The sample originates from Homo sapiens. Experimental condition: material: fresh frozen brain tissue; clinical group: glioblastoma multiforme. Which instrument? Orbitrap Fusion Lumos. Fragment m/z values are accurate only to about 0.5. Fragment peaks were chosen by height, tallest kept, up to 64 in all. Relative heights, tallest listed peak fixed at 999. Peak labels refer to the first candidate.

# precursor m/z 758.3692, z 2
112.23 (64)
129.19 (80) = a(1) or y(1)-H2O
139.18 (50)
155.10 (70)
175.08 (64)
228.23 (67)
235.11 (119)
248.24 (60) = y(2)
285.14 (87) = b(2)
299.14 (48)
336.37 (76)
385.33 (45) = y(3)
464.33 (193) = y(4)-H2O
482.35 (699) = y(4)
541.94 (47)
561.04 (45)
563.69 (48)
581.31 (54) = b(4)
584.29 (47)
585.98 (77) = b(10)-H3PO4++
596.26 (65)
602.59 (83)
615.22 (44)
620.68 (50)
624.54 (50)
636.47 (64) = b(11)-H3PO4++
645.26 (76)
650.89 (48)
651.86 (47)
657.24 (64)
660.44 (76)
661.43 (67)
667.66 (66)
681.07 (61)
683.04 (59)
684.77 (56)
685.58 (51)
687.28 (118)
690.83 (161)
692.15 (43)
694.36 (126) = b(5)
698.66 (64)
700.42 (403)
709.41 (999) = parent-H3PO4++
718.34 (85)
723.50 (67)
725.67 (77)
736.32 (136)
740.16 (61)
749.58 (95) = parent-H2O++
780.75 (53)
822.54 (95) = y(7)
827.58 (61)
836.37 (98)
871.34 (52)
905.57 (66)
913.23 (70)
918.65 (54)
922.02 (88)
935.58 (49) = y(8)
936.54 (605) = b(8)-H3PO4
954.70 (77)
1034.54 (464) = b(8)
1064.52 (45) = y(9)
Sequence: RKS[Phospho]ELPQDPHTK
Assignment confidence: very strong
Modified residues: phosphorylation on S3; Elemental formula: C61H103N20O23P; Theoretical neutral mass: 1514.7243 Da; Precursor mass error: -0.3 ppm; Observed mass: 1514.724 Da; Order not shown by the fragments: R1-K2, P6-D8, T11-K12